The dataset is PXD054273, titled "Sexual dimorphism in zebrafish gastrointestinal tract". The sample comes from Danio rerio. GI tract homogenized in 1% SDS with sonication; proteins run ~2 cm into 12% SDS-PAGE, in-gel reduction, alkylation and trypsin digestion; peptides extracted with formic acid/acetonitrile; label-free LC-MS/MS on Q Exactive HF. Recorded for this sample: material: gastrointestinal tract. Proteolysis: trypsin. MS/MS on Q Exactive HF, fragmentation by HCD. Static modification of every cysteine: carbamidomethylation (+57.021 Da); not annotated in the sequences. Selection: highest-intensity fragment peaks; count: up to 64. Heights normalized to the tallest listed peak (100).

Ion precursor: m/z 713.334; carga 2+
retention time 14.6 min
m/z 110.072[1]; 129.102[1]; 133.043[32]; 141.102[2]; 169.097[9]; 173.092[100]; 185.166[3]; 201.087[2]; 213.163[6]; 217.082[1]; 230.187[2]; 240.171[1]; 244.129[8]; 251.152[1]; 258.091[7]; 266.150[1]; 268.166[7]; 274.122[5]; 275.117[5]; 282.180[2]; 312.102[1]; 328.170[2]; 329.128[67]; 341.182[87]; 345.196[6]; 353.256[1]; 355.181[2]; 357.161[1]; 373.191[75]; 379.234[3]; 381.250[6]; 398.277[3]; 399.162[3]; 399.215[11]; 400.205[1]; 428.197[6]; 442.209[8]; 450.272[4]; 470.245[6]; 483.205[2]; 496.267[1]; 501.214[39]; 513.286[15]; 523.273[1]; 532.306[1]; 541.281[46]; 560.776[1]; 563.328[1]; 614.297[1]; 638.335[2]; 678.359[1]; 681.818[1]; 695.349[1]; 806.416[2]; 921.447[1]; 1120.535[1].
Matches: {"HLIQADQDQASEA": "medium, 75%"}
Measured neutral mass: 1424.653 Da
Peaks accounted for:
m/z 110.072[1] <imm H>; 129.102[1] <unassigned>; 133.043[32] <unassigned>; 141.102[2] <unassigned>; 169.097[9] <unassigned>; 173.092[100] <unassigned>; 185.166[3] <unassigned>; 201.087[2] <y2-H2O+>; 213.163[6] <unassigned>; 217.082[1] <unassigned>; 230.187[2] <unassigned>; 240.171[1] <unassigned>; 244.129[8] <unassigned>; 251.152[1] <b2+>; 258.091[7] <unassigned>; 266.150[1] <unassigned>; 268.166[7] <unassigned>; 274.122[5] <unassigned>; 275.117[5] <unassigned>; 282.180[2] <unassigned>; 312.102[1] <unassigned>; 328.170[2] <unassigned>; 329.128[67] <unassigned>; 341.182[87] <unassigned>; 345.196[6] <unassigned>; 353.256[1] <unassigned>; 355.181[2] <unassigned>; 357.161[1] <unassigned>; 373.191[75] <unassigned>; 379.234[3] <unassigned>; 381.250[6] <unassigned>; 398.277[3] <unassigned>; 399.162[3] <unassigned>; 399.215[11] <unassigned>; 400.205[1] <unassigned>; 428.197[6] <unassigned>; 442.209[8] <unassigned>; 450.272[4] <unassigned>; 470.245[6] <unassigned>; 483.205[2] <unassigned>; 496.267[1] <unassigned>; 501.214[39] <unassigned>; 513.286[15] <unassigned>; 523.273[1] <unassigned>; 532.306[1] <unassigned>; 541.281[46] <unassigned>; 560.776[1] <b10++>; 563.328[1] <b5+>; 614.297[1] <unassigned>; 638.335[2] <unassigned>; 678.359[1] <b6+>; 681.818[1] <unassigned>; 695.349[1] <unassigned>; 806.416[2] <b7+>; 921.447[1] <b8+>; 1120.535[1] <b10+>.